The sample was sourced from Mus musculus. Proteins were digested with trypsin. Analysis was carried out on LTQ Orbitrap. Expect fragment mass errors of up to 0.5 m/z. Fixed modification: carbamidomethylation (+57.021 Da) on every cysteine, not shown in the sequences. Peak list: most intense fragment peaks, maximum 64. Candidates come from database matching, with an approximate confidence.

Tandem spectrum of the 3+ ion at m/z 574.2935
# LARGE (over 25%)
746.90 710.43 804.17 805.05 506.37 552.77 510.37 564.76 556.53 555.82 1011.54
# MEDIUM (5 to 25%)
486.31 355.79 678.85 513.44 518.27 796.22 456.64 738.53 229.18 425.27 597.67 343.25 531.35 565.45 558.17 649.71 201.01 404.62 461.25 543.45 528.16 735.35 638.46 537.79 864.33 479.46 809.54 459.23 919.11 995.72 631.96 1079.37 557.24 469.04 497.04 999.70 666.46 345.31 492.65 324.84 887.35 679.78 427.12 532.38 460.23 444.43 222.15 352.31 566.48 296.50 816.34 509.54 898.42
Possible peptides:
1. IDDDK[Label:13C(6)]DGFVTVDELK[Label:13C(6)] (very high)
Modified residues: a heavy SILAC label on K5 and a heavy SILAC label on K15; Elemental formula: C62[13C]12H117N17O29; Calculated mass: 1719.8606 Da; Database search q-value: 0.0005; Organism: Mus musculus; Observed mass: 1719.859 Da
Fragment assignments: {"229.18": "b2", "355.79": "y6++", "456.64": "b8++", "459.23": "b4", "506.37": "b9++", "510.37": "y4", "557.24": "b10++", "564.76": "y10++", "631.96": "y11++", "710.43": "y6", "746.90": "y13++", "804.17": "y14++", "809.54": "y7", "1011.54": "b9"}